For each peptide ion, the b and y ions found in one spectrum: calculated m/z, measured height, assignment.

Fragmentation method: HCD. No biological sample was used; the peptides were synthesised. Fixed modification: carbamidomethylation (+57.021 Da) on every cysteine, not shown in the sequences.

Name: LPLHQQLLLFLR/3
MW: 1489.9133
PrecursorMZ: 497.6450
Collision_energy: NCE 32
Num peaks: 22
175.1190 18 y1
211.1441 4 b2
274.6814 3 y4++
288.2030 9 y2
359.2057 24 b6++
415.7478 8 b7++
435.2714 52 y3
461.2871 3 b4
472.2898 1 b8++
548.3555 100 y4
584.3535 41 y9++
589.3456 6 b5
640.8955 7 y10++
661.4396 62 y5
689.4219 41 y11++
717.4042 37 b6
774.5236 20 y6
830.4883 23 b7
902.5822 17 y7
943.5724 7 b8
1030.6407 26 y8
1167.6997 5 y9

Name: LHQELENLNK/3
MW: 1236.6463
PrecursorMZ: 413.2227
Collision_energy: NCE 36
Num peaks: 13
131.0815 3 y2++
147.1128 56 y1
251.1503 100 b2
254.6293 5 b4++
261.1557 51 y2
311.1714 5 b5++
374.2398 21 y3
379.2088 66 b3
488.2827 55 y4
508.2514 72 b4
617.3253 14 y5
621.3355 4 b5
750.3781 4 b6

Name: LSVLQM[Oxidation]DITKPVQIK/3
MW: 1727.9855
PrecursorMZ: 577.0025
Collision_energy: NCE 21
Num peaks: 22
147.1128 1 y1
201.1234 26 b2
260.1969 1 y2
300.1918 12 b3
356.7394 1 y6++
407.2633 1 y7++
413.2758 6 b4
463.8053 2 y8++
521.3188 2 y9++
541.3344 2 b5
573.3154 1 b10++
584.3766 5 y5
594.8365 14 y10++
658.8658 58 y11++
715.4078 100 y12++
735.4053 1 b13++
764.9420 83 y13++
791.9473 1 b14++
803.3968 1 b7
808.4580 54 y14++
916.4808 1 b8
1188.6656 1 y10

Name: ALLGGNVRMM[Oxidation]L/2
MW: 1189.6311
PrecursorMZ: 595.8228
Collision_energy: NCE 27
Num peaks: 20
132.1019 6 y1
185.1284 100 b2
279.1373 6 y2
298.2125 17 b3
355.2340 5 b4
410.1778 4 y3
412.2554 1 b5
447.2202 2 y8++
503.7623 15 y9++
526.2984 2 b6
560.3043 1 y10++
566.2789 16 y4
625.3668 2 b7
665.3473 8 y5
779.3903 6 y6
781.4679 2 b8
836.4117 17 y7
893.4332 62 y8
912.5084 1 b9
1006.5172 17 y9

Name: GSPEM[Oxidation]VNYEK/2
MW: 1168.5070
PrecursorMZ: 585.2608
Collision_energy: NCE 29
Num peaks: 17
145.0608 3 b2
147.1128 5 y1
242.1135 1 b3
276.1554 2 y2
371.1561 1 b4
400.1864 1 y6++
439.2187 3 y3
464.7077 1 y7++
513.2341 100 y8++
518.1915 1 b5
553.2617 6 y4
556.7501 2 y9++
617.2599 1 b6
652.3301 5 y5
799.3655 10 y6
928.4081 9 y7
1025.4608 7 y8

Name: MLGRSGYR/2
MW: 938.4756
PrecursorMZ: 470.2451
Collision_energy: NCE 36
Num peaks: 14
175.1190 100 y1
245.1318 23 b2
302.1533 6 b3
319.6721 7 y5++
338.1823 6 y2
348.1828 16 y6++
395.2037 17 y3
404.7249 20 y7++
458.2544 14 b4
482.2358 67 y4
602.3079 15 b6
695.3583 7 y6
765.3712 24 b7
808.4424 2 y7

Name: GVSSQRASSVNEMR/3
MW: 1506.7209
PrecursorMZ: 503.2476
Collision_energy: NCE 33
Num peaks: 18
157.0972 13 b2
175.1190 4 y1
244.1292 1 b3
306.1594 8 y2
331.1612 1 b4
435.2020 1 y3
525.2615 2 y9++
549.2449 8 y4
589.2908 4 y10++
632.8068 14 y11++
648.3134 3 y5
667.3119 4 b13++
676.3228 100 y12++
735.3454 2 y6
822.3774 3 y7
860.4221 1 b9
893.4146 3 y8
959.4905 2 b10

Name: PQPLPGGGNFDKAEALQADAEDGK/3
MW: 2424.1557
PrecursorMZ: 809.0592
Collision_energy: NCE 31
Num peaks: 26
147.1128 3 y1
204.1343 13 y2
226.1186 100 b2
319.1612 13 y3
323.1714 7 b3
436.2554 12 b4
448.2038 5 y4
519.2409 19 y5
634.2679 10 y6
673.3333 1 y13++
705.3050 15 y7
740.3650 3 b15++
804.3810 1 y15++
833.3635 10 y8
918.4240 3 y18++
946.4476 9 y9
946.9347 5 y19++
965.4839 2 b10
995.4611 82 y20++
1017.4847 8 y10
1052.0031 6 y21++
1100.5294 31 y22++
1146.5273 5 y11
1217.5645 7 y12
1345.6594 4 y13
1460.6864 2 y14